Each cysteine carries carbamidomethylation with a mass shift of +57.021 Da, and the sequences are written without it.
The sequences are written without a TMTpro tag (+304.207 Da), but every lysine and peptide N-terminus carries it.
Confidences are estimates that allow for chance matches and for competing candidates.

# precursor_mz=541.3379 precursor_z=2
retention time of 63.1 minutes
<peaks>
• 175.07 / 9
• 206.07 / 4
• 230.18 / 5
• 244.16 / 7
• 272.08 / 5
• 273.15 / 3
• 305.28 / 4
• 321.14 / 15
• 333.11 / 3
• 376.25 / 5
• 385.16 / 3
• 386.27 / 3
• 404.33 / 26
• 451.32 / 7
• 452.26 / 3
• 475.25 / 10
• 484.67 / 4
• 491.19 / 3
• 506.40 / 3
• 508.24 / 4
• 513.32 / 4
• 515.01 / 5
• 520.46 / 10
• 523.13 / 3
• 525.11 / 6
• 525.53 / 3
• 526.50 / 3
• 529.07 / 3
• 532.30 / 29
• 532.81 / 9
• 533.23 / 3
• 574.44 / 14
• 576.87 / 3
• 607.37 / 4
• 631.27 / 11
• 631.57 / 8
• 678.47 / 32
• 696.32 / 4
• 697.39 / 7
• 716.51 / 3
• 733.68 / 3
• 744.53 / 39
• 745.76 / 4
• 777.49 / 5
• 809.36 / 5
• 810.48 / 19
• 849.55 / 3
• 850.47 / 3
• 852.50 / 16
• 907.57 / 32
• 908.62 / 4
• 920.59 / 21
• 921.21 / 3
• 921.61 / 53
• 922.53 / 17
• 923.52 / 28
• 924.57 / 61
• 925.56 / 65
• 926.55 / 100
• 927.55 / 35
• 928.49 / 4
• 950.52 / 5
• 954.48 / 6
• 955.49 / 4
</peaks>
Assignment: VAVGLYR (0.99)
Molecular formula: C44[13C]7H85N11[15N]2O12; Monoisotopic mass: 1080.6616 Da; Error: -0.3 ppm; Share of listed intensity explained: 30%; Protein match: Aminopeptidase N (KY5_2765, A0A291Q8I6); Species: Streptomyces formicae; Observed mass: 1080.661 Da; Residues whose order the peaks leave open: none
Fragment matches:
<peaks>
• 175.07 / 9 (y1+)
• 206.07 / 4 (?)
• 230.18 / 5 (?)
• 244.16 / 7 (?)
• 272.08 / 5 (?)
• 273.15 / 3 (?)
• 305.28 / 4 (?)
• 321.14 / 15 (y2-NH3+)
• 333.11 / 3 (?)
• 376.25 / 5 (a1+)
• 385.16 / 3 (?)
• 386.27 / 3 (?)
• 404.33 / 26 (b1+)
• 451.32 / 7 (y3+)
• 452.26 / 3 (y3+ isotope)
• 475.25 / 10 (b2+)
• 484.67 / 4 (?)
• 491.19 / 3 (?)
• 506.40 / 3 (?)
• 508.24 / 4 (y4+)
• 513.32 / 4 (?)
• 515.01 / 5 (?)
• 520.46 / 10 (?)
• 523.13 / 3 (?)
• 525.11 / 6 (?)
• 525.53 / 3 (?)
• 526.50 / 3 (?)
• 529.07 / 3 (?)
• 532.30 / 29 (parent-H2O++)
• 532.81 / 9 (?)
• 533.23 / 3 (?)
• 574.44 / 14 (b3+)
• 576.87 / 3 (?)
• 607.37 / 4 (y5+)
• 631.27 / 11 (?)
• 631.57 / 8 (b4+)
• 678.47 / 32 (y6+)
• 696.32 / 4 (?)
• 697.39 / 7 (?)
• 716.51 / 3 (a5+)
• 733.68 / 3 (?)
• 744.53 / 39 (b5+)
• 745.76 / 4 (?)
• 777.49 / 5 (?)
• 809.36 / 5 (?)
• 810.48 / 19 (?)
• 849.55 / 3 (?)
• 850.47 / 3 (?)
• 852.50 / 16 (?)
• 907.57 / 32 (b6+)
• 908.62 / 4 (b6+ isotope)
• 920.59 / 21 (?)
• 921.21 / 3 (?)
• 921.61 / 53 (?)
• 922.53 / 17 (?)
• 923.52 / 28 (?)
• 924.57 / 61 (?)
• 925.56 / 65 (?)
• 926.55 / 100 (?)
• 927.55 / 35 (?)
• 928.49 / 4 (?)
• 950.52 / 5 (?)
• 954.48 / 6 (?)
• 955.49 / 4 (?)
</peaks>

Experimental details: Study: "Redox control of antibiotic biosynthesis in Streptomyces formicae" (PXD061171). Sample from Streptomyces formicae. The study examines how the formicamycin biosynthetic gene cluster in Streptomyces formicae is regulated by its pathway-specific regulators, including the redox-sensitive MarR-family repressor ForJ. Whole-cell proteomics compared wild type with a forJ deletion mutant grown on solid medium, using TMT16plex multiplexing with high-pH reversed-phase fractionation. Conditions of this sample: material: whole-cell biomass; medium: SFM agar; time: 5 days growth. Enzyme: trypsin. The spectra come from Orbitrap Eclipse, and fragmentation was by CID. Fragment tolerance: 0.5 m/z.